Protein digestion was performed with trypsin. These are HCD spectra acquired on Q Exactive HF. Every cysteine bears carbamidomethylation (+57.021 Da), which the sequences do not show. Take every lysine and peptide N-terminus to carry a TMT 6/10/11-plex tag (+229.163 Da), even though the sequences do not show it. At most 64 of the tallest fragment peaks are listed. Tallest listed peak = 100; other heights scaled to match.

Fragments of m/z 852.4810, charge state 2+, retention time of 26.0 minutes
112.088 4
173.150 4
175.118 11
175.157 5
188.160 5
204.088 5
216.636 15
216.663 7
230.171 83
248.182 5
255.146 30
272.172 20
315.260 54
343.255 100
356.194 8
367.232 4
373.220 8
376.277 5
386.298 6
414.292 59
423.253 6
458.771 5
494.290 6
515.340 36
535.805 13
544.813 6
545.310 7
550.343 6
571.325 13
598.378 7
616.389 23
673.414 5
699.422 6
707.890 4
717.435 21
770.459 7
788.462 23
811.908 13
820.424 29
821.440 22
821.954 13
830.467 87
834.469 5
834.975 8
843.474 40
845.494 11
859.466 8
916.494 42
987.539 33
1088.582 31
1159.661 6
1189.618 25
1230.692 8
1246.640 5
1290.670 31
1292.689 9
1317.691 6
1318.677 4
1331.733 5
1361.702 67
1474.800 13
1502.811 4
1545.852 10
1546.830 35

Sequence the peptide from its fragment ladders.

At charge 2+, a precursor m/z of 852.4810 gives a neutral mass of 1702.947 Da.

y series, read from the C-terminus, beginning at water plus a proton (19.018):
y1 175.118: +156.100 = R
y2 272.172: +97.054 = P
y3 373.220: +101.048 = T
y5 545.310: +172.090 = a gap (could be A + T, in either order)
y? 859.466: +314.156 = a gap (could be Q + W, in either order)
y? 916.494: +57.028 = G
y? 1189.618: +273.124 = a gap (could be C(+57.02) + L/I, or S + W, in either order)
y? 1290.670: +101.052 = T
y? 1361.702: +71.032 = A
From the last y ion to the intact peptide (MH+): 342.25 = L/I with the terminal +229.16

The b-ion series, read from the N-terminus, with a start of 1.007 (one proton):
b1 343.255: +342.248 = L/I with the terminal +229.16
b2 414.292: +71.037 = A
b3 515.340: +101.048 = T
b4 616.389: +101.049 = T
b5 717.435: +101.046 = T
b? 845.494: +128.059 = a gap (could be Q, or A + G, in either order)
b? 1159.661: +314.167 = a gap of unknown composition
b? 1230.692: +71.031 = A
b? 1331.733: +101.041 = T
Subtract the last b ion from the whole peptide (MH+, less water): 354.21 = a gap of unknown composition

Joining the ladders at b 717.435 and y 916.494: 71.03 = A

So far the sequence reads LATTTAG[314.167 Da]ATTPR, with masses in place of the unread parts. Mass does not tell L from I, so L stands for either.

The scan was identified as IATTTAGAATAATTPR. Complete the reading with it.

- AATA: calculated 314.159, observed 314.167
Whole peptide: calculated 1702.942 Da, measured 1702.947.

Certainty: 0.99
Interpreted peaks: imm R-NH3 (112.088), y1 (175.118), whole tag (230.171), y2-NH3 (255.146), y2 (272.172), a1 (315.260), b1 (343.255), y3-NH3 (356.194), y3 (373.220), a2 (386.298), b2 (414.292), b3 (515.340), y5 (545.310), b4-H2O (598.378), b4 (616.389), b5-H2O (699.422), b5 (717.435), b6-H2O (770.459), parent-H2O^2 (843.474), b7 (845.494), y9 (859.466), y10 (916.494), b11 (1159.661), y13 (1189.618), b12 (1230.692), y14 (1290.670), b13 (1331.733), y15 (1361.702)